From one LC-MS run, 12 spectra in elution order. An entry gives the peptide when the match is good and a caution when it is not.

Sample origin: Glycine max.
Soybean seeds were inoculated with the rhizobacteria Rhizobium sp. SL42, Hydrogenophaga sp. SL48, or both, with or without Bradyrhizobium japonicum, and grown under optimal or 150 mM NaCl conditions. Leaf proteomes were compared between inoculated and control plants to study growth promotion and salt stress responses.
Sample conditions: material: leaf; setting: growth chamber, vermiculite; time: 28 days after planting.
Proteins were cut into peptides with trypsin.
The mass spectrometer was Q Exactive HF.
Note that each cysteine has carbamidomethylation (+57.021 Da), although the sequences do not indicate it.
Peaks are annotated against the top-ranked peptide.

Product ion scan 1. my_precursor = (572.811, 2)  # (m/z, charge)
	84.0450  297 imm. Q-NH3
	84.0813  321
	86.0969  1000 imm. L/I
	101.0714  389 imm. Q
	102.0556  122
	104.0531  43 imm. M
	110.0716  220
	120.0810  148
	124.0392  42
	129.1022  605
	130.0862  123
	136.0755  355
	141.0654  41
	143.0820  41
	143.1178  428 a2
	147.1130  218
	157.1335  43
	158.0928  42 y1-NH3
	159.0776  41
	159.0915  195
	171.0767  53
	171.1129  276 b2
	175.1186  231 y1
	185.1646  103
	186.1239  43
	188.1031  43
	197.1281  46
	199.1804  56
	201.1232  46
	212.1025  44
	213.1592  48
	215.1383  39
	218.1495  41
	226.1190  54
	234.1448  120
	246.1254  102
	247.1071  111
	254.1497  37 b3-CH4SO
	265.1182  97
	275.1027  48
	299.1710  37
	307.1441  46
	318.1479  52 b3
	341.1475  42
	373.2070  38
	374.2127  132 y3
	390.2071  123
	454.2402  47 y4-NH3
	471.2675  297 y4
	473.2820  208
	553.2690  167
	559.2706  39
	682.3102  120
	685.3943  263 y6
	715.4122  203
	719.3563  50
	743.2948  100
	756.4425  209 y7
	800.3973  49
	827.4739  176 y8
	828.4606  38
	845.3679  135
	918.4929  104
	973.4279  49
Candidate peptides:
1. LGM(+15.99)AATIPQAR (confident)
Molecular formula: C48H85N15O15S
Theoretical neutral mass: 1143.6070 Da
Bond coverage: 7 of 10
Residues whose order the peaks leave open: L1-G2, T6-I7, Q9-A10

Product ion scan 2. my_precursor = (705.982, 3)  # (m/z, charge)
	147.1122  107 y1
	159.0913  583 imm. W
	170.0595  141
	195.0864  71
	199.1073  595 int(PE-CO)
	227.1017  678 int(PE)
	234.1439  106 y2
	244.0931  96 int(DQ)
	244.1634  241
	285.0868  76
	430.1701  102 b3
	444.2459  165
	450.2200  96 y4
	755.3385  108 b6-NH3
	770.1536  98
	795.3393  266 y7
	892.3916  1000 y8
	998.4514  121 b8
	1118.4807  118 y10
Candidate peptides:
1. WDQVKDPEPEPESESESK (probable)
Molecular formula: C90H134N22O37
Theoretical neutral mass: 2114.9280 Da
Bond coverage: 7 of 17
Source protein: Uncharacterized protein (LOC100782933, I1N4C1)
Residues: 300-317
Residues whose order the peaks leave open: W1-Q3, V4-E8, P9-E10, E12-E14, S15-E16

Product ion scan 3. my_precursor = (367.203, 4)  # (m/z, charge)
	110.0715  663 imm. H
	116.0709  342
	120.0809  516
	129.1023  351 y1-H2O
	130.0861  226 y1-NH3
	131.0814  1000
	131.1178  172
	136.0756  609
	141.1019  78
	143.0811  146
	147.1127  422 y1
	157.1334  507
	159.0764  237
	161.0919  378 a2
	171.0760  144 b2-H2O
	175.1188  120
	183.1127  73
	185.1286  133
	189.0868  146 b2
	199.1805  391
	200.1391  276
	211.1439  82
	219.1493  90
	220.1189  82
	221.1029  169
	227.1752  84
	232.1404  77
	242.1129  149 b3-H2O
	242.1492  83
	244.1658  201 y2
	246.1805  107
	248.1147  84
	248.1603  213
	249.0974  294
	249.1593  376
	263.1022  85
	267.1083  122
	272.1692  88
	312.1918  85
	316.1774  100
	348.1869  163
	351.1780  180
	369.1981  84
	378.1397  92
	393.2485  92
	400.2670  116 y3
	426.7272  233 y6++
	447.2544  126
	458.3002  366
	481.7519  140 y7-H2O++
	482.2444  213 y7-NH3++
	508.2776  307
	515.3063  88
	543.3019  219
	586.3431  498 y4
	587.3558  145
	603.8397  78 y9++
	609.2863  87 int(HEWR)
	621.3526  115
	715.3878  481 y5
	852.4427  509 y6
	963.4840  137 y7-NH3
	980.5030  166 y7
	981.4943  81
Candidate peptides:
1. TSALIQHEWRPK (confident)
Molecular formula: C66H104N20O18
Theoretical neutral mass: 1464.7837 Da
Bond coverage: 9 of 11
Residues whose order the peaks leave open: T1-S2

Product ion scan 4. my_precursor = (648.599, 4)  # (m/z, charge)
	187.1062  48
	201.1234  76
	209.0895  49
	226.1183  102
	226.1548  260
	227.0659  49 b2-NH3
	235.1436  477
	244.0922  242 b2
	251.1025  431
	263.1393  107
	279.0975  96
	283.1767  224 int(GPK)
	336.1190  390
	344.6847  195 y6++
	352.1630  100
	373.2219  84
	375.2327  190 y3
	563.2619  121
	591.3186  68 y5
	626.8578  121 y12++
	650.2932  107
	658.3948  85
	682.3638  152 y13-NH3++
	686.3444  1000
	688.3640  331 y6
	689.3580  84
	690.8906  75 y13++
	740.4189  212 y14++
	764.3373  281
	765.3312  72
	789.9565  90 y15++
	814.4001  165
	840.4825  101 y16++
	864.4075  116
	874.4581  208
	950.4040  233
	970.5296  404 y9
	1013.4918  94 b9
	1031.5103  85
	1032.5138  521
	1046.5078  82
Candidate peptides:
1. DQENKPSITVVQGPKPGKPTDLSR (probable)
Molecular formula: C111H187N33O38
Theoretical neutral mass: 2590.3715 Da
Bond coverage: 10 of 23
Residues whose order the peaks leave open: D1-Q2, E3-I8, G13-K15, P16-K18, T20-D21, L22-R24
Further peaks fit a co-eluting peptide: YKESELNMGENSCIDR [z=3] - y4 563.2619, y5 650.2932, y6 764.3373, b7 864.4075, y8 950.4040

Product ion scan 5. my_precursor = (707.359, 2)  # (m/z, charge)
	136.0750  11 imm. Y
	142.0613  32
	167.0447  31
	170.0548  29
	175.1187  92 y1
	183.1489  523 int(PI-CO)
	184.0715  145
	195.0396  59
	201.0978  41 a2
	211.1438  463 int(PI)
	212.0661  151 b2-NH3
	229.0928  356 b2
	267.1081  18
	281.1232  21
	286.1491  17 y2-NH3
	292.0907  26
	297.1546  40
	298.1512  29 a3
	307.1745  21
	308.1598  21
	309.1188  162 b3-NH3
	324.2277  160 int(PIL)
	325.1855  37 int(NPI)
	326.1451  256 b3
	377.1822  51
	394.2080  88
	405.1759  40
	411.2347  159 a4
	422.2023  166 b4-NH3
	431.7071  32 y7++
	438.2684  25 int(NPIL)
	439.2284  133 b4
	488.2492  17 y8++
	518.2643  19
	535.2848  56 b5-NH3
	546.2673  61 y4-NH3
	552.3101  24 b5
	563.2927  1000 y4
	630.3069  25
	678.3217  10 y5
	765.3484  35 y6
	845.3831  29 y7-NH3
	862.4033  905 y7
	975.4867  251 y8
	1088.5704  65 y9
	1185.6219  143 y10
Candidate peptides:
1. NNPILPSDPYQR (confident)
Molecular formula: C62H96N18O20
Theoretical neutral mass: 1412.7048 Da
Bond coverage: 8 of 11
Residues whose order the peaks leave open: P9-Q11

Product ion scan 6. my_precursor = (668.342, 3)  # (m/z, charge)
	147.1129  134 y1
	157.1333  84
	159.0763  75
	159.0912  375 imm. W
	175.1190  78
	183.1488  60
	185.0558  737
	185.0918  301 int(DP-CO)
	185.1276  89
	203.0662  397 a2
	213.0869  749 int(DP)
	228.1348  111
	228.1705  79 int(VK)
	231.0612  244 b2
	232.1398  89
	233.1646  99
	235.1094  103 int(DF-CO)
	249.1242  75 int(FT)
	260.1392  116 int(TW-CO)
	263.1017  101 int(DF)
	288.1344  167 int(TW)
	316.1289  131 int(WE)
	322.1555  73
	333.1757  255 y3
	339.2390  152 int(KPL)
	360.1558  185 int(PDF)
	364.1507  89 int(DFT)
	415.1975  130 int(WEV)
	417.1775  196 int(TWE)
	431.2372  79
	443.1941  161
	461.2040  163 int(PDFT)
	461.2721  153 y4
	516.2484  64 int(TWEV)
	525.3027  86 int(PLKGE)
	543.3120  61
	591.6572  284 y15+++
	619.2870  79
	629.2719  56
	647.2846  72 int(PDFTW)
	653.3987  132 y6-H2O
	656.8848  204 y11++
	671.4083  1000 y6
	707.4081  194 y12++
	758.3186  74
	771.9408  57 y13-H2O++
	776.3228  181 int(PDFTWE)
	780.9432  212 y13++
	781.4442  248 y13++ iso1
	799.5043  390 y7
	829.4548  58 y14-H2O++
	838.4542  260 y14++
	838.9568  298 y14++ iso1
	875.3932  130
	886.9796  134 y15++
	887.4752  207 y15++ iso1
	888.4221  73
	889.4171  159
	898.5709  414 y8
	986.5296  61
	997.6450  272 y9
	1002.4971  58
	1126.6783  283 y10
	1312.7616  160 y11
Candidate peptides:
1. DDPDFTWEVVKPLKGEK (confident)
Molecular formula: C92H139N21O29
Theoretical neutral mass: 2002.0048 Da
Bond coverage: 13 of 16
Source protein: S-adenosylmethionine synthase (LOC100787994, I1MHR0)
Residues: 376-392
Residues whose order the peaks leave open: P12-L13, G15-E16

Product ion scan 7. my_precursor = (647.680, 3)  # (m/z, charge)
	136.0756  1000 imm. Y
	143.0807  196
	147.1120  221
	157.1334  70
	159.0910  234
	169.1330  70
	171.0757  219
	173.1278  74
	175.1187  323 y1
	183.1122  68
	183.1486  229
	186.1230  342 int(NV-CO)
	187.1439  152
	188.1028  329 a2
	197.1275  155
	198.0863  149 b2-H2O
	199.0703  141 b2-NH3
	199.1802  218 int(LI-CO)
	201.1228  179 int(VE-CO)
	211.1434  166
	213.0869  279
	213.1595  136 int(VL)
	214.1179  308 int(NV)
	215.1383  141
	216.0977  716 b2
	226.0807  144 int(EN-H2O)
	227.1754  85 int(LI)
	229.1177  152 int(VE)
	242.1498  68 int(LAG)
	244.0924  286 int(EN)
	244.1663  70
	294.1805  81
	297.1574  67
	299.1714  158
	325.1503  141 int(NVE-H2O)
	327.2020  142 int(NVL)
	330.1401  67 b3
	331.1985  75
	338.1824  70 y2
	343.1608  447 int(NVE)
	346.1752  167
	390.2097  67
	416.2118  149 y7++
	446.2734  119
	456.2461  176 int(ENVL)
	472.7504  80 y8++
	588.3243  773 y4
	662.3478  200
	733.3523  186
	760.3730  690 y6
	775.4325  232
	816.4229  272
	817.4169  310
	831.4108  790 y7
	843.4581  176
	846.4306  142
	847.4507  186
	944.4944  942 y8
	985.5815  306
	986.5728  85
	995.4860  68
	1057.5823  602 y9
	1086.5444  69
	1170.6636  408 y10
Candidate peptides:
1. NTNVENVLILAGDHLYR (confident)
Molecular formula: C85H137N25O27
Theoretical neutral mass: 1940.0116 Da
Bond coverage: 10 of 16
Residues whose order the peaks leave open: N1-T2, V4-V7, G12-D13, H14-L15

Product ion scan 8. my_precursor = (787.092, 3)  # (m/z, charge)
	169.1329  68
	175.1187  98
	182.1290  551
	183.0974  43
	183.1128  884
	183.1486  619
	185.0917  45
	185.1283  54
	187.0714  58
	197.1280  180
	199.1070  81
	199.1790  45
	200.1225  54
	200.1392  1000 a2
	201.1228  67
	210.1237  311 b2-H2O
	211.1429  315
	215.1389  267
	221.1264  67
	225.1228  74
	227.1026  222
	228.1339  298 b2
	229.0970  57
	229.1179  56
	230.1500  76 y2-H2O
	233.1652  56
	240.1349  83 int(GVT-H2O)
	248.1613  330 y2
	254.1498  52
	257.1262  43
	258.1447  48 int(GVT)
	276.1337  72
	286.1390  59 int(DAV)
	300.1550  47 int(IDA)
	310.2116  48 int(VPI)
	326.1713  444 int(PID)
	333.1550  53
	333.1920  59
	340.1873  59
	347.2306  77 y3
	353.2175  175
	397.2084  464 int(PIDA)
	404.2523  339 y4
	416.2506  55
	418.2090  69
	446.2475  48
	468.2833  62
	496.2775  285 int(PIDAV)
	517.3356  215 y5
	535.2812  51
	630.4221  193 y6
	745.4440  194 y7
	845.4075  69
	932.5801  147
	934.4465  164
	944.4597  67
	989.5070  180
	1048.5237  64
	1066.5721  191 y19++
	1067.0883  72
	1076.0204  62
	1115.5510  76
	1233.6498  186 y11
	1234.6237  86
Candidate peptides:
1. QVPIDAVFQKDEMIDIIGVTK (probable)
Molecular formula: C106H175N25O33S
Theoretical neutral mass: 2358.2505 Da
Bond coverage: 8 of 20
Residues whose order the peaks leave open: Q1-V2, P3-K10, D11-I14, T20-K21

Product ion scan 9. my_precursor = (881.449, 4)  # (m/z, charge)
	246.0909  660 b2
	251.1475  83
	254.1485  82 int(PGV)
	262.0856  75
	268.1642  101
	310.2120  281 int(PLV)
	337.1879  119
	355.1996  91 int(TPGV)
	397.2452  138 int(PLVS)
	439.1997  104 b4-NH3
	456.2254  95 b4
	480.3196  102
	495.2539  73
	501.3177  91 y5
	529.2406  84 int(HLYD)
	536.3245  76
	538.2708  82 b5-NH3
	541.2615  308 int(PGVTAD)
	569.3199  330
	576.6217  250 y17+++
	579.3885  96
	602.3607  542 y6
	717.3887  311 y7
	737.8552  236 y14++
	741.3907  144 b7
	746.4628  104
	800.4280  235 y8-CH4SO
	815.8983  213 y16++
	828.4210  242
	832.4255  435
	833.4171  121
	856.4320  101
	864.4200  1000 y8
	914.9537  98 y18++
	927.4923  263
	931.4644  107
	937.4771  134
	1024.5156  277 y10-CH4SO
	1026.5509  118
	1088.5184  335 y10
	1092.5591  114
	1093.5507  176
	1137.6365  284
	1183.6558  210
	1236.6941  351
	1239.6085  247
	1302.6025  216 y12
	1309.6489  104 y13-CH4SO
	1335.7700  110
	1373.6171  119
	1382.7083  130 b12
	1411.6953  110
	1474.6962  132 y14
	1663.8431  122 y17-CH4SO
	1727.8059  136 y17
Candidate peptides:
1. MNPLVSVLHLYDVVNTPGVTADVSHM(+15.99)DTGAVVR (probable)
Molecular formula: C153H248N42O49S2
Theoretical neutral mass: 3521.7647 Da
Bond coverage: 14 of 32
Residues whose order the peaks leave open: M1-N2, P3-L4, V5-V7, L8-D12, V13-N15, G18-V19, T20-A21, D22-V23, S24-H25, G29-R33

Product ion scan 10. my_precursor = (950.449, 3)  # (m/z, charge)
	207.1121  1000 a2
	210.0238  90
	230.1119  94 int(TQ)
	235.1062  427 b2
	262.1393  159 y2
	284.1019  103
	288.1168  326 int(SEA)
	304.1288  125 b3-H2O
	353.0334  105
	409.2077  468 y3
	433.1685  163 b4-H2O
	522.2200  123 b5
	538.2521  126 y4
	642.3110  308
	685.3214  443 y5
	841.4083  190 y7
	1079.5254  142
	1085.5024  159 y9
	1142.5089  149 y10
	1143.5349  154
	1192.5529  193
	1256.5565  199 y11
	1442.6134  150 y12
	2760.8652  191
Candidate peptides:
1. SFSEALDTTQTIIWNGPM(+15.99)GVFEFDK (probable)
Molecular formula: C129H189N29O42S
Theoretical neutral mass: 2848.3266 Da
Bond coverage: 11 of 24
Residues whose order the peaks leave open: S1-F2, S3-A5, L6-I13, P17-M18, G19-V20, D24-K25

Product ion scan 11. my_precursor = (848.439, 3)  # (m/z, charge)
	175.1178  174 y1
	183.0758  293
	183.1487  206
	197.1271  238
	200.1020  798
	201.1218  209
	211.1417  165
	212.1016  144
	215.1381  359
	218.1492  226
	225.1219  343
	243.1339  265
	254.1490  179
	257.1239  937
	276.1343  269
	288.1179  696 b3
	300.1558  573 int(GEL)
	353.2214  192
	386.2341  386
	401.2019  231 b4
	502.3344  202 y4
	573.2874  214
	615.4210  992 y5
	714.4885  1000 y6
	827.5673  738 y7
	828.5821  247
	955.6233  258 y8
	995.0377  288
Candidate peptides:
1. TGELPDPNSTDNAEFQIVLTIIR (probable)
Molecular formula: C111H179N29O39
Theoretical neutral mass: 2542.2915 Da
Bond coverage: 8 of 22
Residues whose order the peaks leave open: T1-E3, P5-F15, T20-I22

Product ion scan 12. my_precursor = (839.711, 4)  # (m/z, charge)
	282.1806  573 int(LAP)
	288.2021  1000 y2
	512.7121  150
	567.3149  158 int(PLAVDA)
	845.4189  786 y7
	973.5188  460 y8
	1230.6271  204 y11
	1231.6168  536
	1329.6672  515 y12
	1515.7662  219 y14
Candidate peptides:
1. VVSQYSTLLAPLAVDAVLSVVDAAKPDMVDLR (possible)